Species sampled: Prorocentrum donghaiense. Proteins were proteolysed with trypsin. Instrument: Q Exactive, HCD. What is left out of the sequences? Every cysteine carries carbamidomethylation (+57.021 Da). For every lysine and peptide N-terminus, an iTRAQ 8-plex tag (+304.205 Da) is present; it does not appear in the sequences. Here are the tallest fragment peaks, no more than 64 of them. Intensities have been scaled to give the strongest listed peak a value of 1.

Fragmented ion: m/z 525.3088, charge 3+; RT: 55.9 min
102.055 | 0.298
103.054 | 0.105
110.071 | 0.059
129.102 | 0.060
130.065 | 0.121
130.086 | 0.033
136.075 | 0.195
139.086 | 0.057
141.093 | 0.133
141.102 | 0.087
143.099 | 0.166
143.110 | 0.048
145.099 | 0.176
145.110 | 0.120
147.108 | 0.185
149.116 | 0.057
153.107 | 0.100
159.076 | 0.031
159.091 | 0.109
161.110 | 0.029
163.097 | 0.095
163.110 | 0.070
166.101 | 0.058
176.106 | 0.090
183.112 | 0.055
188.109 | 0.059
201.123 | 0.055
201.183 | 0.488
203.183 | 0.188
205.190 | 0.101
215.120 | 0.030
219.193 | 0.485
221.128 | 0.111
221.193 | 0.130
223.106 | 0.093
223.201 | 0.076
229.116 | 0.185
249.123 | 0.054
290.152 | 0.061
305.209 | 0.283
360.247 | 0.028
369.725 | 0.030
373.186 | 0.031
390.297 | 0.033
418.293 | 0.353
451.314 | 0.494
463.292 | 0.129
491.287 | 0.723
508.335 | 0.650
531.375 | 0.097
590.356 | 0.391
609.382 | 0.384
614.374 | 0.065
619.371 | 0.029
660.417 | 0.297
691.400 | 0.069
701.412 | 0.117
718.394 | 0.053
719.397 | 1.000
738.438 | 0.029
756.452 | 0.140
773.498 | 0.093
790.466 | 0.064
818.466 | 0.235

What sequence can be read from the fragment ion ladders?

The precursor, m/z 525.3088 with charge state 3+, has neutral mass 1572.905 Da.

y series, C-terminal end first, starting from the mass of water plus a proton (19.018):
y1 451.314: +432.296 = K(+304.21)
y2 508.335: +57.021 = G
y3 609.382: +101.047 = T
y4 756.452: +147.070 = F
Subtracting the last y ion from MH+: 817.46 = residues left unassigned

The b ladder begins at 1.007 (a proton) and is read from the N-terminus:
b1 491.287: +490.280 = W with the terminal +304.21
b2 590.356: +99.069 = V
b3 719.397: +129.041 = E
b4 818.466: +99.069 = V

The spectrum matches WVEVFTGK, whose calculated mass is 1572.913 Da.

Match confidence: 0.99
Interpreted peaks: 102.06 = immonium E, 159.08 = internal TG, 159.09 = immonium W, 201.12 = internal VE-CO, 221.13 = internal FT-CO, 229.12 = internal VE, 249.12 = internal FT, 305.21 = tag ion, 369.73 = y4-H2O++, 451.31 = y1, 463.29 = a1, 491.29 = b1, 508.34 = y2, 590.36 = b2, 609.38 = y3, 691.40 = a3, 719.40 = b3, 738.44 = y4-H2O, 756.45 = y4, 790.47 = a4, 818.47 = b4